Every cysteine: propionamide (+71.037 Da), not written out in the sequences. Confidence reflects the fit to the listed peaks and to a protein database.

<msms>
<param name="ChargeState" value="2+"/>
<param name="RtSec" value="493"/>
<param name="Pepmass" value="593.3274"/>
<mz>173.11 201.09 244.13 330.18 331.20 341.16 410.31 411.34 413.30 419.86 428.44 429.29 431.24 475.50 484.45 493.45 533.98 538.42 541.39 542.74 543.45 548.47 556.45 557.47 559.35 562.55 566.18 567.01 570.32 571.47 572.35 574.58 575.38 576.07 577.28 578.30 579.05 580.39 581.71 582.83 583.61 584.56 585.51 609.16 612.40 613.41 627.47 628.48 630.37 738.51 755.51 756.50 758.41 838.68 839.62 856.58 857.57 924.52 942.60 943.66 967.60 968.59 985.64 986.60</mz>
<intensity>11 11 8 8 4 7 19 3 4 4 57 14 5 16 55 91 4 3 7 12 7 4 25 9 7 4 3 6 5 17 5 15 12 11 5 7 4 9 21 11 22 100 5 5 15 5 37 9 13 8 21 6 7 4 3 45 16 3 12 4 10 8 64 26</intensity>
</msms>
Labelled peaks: y2 +PK = 244.13, y5 +KPS = 556.45, y6 +A = 627.47, y7 +Q = 755.51, y8 +T = 856.58, y9 +E = 985.64, y9^2 = 493.45, b2 +TV = 201.09, b3 +E = 330.18, b4 +T = 431.24, b5 +Q = 559.35, b6 +A = 630.37, b7 +K = 758.41, b9 +PS = 942.60, y4-H2O = 410.31, y5-H2O = 538.42, y7-NH3 = 738.51, y9-H2O = 967.60, y9-H2O^2 = 484.45, b4-H2O = 413.30, b5-H2O = 541.39, b6-H2O = 612.40, b9-H2O = 924.52, a2 = 173.11, y4 or b8^2 = 428.44, precursor-H2O^2 = 584.56, y5 M+1 = 557.47, y6 M+1 = 628.48, y7 M+1 = 756.50, y8 M+1 = 857.57, b9 M+1 = 943.66, y9 M+1 = 986.60
Best match: TVETQAKPSPK (high)
Mods: none
Molecular formula: C51H88N14O18
Precursor mass error: +0.1 ppm
Cleavages seen: 7 of 10
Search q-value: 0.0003
Precursor neutral mass: 1184.640 Da

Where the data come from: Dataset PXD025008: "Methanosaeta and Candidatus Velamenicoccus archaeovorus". The sample: run type: fraction series; organism: Methanosaeta and Candidatus Velamenicoccus archaeovorus (enrichment culture); material: cells; medium: methanogenic medium with limonene as carbon source; fraction: gel slice 10. Proteolysis: trypsin. Note that the data were acquired on LTQ Orbitrap Velos with CID fragmentation. MS2 resolution: low (0.5 m/z tolerance).